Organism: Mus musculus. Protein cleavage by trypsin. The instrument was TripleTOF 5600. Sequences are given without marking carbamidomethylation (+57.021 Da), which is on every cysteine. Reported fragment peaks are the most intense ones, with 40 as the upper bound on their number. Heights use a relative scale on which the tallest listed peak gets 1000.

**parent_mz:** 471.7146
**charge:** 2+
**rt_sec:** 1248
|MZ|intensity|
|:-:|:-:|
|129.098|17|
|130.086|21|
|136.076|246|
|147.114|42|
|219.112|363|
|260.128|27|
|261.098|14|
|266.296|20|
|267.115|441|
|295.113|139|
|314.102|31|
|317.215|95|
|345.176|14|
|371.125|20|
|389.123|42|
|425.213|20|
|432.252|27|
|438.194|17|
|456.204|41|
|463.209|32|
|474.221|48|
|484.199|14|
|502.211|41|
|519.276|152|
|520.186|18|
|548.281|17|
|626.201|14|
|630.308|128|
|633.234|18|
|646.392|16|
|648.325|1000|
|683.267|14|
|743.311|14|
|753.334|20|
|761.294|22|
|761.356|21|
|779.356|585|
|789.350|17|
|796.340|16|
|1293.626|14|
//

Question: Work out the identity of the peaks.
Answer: 130.086 is y1-NH3 | 136.076 is imm. Y | 147.114 is y1 | 267.115 is a2 | 295.113 is b2 | 317.215 is y3 | 432.252 is y4 | 463.209 is prec-NH3++ | 519.276 is y5 | 626.201 is b5 | 630.308 is y6-H2O | 648.325 is y6 | 761.356 is y7-H2O | 779.356 is y7

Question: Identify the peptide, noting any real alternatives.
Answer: YMESDGIK
Confidence: near certain, 99%
Not ruled out: none close

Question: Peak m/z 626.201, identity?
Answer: The m/z 626.201 peak is b5, meaning the first 5 residues (YMESD), charge 1+.

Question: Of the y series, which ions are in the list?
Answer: y1, y3, y4, y5, y6 and y7.

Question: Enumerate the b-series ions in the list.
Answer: b2 and b5.

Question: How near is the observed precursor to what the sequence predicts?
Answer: The error is -1.9 ppm relative to the theoretical m/z of 471.7155.